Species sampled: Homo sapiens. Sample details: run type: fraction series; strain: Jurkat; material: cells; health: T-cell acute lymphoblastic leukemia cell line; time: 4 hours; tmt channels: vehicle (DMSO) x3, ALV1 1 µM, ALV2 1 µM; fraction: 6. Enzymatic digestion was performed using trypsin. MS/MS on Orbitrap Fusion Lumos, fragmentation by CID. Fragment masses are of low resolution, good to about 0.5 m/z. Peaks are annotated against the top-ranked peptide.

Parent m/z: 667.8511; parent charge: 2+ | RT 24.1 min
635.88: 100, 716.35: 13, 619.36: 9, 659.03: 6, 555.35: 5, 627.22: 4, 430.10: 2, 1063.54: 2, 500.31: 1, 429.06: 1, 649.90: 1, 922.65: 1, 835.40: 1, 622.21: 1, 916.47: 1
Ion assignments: {"b5": 716.35, "y5": 619.36, "prec-H2O^2": 659.03, "b8": 1063.54, "b3": 500.31}
Peptide call: [+229.1629]-NGVTDLSM[+15.9949]PR (probable, 90%)
Modified residues: a TMT 6/10/11-plex tag on the N-terminus and oxidation on M8; Elemental formula: C52[13C]4H96N15[15N]O19S; Precursor error: +1.0 ppm; Share of listed intensity explained: 21%; Bonds covered: 3 of 9; Protein match: ADP-ribose glycohydrolase OARD1 (OARD1, Q9Y530); Residues: 110-119; Organism: Homo sapiens; Observed mass: 1333.688 Da